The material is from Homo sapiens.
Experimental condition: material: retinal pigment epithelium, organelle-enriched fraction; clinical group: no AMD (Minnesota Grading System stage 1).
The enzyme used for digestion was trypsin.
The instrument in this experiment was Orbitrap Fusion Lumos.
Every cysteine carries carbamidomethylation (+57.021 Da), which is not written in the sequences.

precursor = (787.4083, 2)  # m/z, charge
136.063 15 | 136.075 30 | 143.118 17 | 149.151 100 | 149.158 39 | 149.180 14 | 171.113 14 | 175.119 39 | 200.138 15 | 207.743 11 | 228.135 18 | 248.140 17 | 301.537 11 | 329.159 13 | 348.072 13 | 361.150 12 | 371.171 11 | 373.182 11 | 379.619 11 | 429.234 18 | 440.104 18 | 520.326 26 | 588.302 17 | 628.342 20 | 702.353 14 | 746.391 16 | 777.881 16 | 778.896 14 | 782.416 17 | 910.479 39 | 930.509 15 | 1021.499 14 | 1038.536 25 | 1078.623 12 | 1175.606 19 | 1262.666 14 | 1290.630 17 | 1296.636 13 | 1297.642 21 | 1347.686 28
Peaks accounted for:
143.12: a(2)
171.11: b(2)
175.12: y(1)
520.33: y(4)
588.30: y(9)^2+
702.35: y(11)^2+
778.90: p-NH3^2+
782.42: y(6)
910.48: y(7)
1021.50: y(8)-NH3
1038.54: y(8)
1175.61: y(9)
1290.63: y(10)
What it could be:
  AVLDHQQFDFVVR (firm, 99%)
Chemical formula: C72H108N20O20
Calculated monoisotopic mass: 1572.8049 Da
Precursor mass error: -1.8 ppm
Matched intensity: 34%
Backbone bonds with an ion: 8 of 12
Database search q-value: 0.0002
From protein: Myotubularin-related protein 5 (SBF1, O95248)
Protein's organism: Homo sapiens
Precursor neutral mass: 1572.802 Da